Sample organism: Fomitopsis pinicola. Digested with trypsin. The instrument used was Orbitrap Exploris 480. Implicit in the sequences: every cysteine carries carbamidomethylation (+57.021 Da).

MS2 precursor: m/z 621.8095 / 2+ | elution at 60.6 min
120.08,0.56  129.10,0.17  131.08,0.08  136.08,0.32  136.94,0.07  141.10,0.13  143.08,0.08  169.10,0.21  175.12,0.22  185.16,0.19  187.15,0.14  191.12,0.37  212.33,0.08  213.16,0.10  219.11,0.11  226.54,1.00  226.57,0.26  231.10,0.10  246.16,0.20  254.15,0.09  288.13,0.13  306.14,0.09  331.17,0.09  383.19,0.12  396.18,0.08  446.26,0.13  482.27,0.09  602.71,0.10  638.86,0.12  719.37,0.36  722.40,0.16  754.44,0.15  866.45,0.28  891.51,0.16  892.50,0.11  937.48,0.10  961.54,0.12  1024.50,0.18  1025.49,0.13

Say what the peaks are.
120.08	imm. F
191.12	a2
719.37	y7
866.45	y8
175.12	y1
246.16	y2
1024.50	y10
288.13	b3-H2O
219.11	b2
937.48	y9
306.14	b3

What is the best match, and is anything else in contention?
AFSAFGTLSDAR
Estimated confidence: 99%